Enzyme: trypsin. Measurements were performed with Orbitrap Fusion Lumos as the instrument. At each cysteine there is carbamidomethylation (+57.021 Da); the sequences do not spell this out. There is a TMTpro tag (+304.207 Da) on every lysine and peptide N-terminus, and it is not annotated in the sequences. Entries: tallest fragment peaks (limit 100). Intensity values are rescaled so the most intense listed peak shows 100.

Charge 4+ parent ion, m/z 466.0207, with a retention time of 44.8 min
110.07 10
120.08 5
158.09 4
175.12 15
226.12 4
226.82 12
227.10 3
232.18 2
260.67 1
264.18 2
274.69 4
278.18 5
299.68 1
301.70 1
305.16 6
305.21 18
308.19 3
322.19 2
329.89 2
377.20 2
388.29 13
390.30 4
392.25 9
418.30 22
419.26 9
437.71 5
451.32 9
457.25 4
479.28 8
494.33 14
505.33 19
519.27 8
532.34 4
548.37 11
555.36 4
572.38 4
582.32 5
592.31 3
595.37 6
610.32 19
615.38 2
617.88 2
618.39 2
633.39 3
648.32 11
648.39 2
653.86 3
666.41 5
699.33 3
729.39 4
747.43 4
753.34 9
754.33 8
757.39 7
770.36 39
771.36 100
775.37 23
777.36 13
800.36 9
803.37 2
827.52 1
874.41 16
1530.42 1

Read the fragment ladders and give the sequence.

At charge 4+, a precursor m/z of 466.0207 gives a neutral mass of 1860.054 Da.

y ladder as read from the C-terminus, with water plus a proton (19.018) as the base:
y1 175.12: +156.10 = R
y3 377.20: +202.08 = possibly A + M, or T + T (order not shown)
y5 519.27: +142.07 = a mass that would fit A + A
y6 648.32: +129.05 = E
y7 777.36: +129.04 = E
y8 874.41: +97.05 = P
Remaining mass between the last y ion and MH+: 986.65 = residues not identified by this step

From the N-terminus, the b series, with one proton (1.007) as its origin:
b1 418.30: +417.29 = L/I with the terminal +304.21
b2 555.36: +137.06 = H

b 555.36 plus y 874.41 differs from the neutral mass plus two protons by 432.30 = K(+304.21)

Together the steps give LHKPEE[gap 142.07][gap 202.08]R, with each open stretch written as its mass. L = Leu or Ile.

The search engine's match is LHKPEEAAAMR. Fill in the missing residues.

AA weighs 142.074, for the gap of 142.07.
AM weighs 202.078, for the gap of 202.08.
Whole peptide: calculated 1860.054 Da, measured 1860.054.

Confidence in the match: almost certain
Marked peaks:
mz,ion
110.07,imm. H
158.09,y1-17
175.12,y1
278.18,b2(2+)
305.21,tag ion
329.89,b3(3+)
377.20,y3
390.30,a1
418.30,b1
437.71,y8(2+)
494.33,b3(2+)
519.27,y5
555.36,b2
648.32,y6
653.86,y9(2+)
777.36,y7
874.41,y8